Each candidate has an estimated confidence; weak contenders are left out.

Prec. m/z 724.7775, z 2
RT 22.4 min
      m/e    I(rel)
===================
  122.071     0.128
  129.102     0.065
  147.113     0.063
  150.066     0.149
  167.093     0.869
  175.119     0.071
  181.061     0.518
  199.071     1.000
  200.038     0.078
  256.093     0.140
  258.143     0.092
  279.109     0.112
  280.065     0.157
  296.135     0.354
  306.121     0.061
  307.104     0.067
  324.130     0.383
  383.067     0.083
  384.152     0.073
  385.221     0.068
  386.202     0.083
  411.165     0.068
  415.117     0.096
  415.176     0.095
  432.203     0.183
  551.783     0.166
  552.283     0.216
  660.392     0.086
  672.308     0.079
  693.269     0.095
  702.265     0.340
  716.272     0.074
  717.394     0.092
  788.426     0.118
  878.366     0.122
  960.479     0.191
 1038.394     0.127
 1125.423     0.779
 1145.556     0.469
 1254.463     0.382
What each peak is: 175.119 [y1 +R], 432.203 [y3 +PC(cam)], 878.366 [y7], 1038.394 [y8 +C(cam)], 1125.423 [y9 +S], 1254.463 [y10 +E], 324.130 [b2 +H(cam)E], 411.165 [b3 +S], 415.176 [y3-NH3], 306.121 [b2-H2O], 167.093 [a1], 296.135 [a2], 716.272 [precursor-NH3 2+]
First choice: H(cam)ESC(cam)GQC(cam)TPC(cam)R
Match confidence: 50%
Not ruled out: (cam)-HESC(cam)GQC(cam)TPC(cam)R, 35%
Too few site-determining ions to place the modification firmly.
Neutral mass: 1447.540 Da

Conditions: Material from Mus musculus was analysed. The sample: genotype: wild type. The enzyme used for digestion was trypsin. Recorded with HCD fragmentation (instrument: Q Exactive Plus).